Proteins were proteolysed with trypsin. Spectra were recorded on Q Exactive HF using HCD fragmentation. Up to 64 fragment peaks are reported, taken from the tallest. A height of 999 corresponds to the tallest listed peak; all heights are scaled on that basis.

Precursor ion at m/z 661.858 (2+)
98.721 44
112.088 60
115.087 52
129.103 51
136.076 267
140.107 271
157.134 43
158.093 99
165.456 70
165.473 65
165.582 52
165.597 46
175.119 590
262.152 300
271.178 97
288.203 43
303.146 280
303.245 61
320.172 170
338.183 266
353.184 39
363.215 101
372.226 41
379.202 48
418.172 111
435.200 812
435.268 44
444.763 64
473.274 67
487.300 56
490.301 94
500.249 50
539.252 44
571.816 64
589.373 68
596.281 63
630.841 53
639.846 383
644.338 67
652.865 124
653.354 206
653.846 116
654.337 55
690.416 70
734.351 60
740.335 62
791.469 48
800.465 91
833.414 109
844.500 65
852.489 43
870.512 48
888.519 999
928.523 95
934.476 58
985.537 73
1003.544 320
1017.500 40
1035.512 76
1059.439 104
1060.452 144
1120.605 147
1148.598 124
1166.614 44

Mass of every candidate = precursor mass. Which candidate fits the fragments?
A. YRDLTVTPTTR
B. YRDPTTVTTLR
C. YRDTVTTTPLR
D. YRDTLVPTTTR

Answer: B
Matched ions (b and y): 7 for A, 16 for B, 9 for C and 7 for D.

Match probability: 99%
Peaks accounted for:
- y8, 888.52
- b3, 435.20
- y1, 175.12
- y9, 1003.54
- b2-NH3, 303.15
- immonium Y, 136.08
- b2, 320.17
- a10, 1120.61
- b10, 1148.60
- b3-NH3, 418.17
- b7, 833.41
- y1-NH3, 158.09
- y2-NH3, 271.18
- y4, 490.30
- b9, 1035.51
- y9-H2O, 985.54
- y6, 690.42
- y5, 589.37
- y4-NH3, 473.27
- y8^2, 444.76
- y10-NH3^2, 571.82
- b6, 734.35
- immonium R-NH3, 112.09
- b8, 934.48
- y8-H2O, 870.51
- y7, 791.47
- y2, 288.20
- y3-NH3, 372.23
- b9-H2O, 1017.50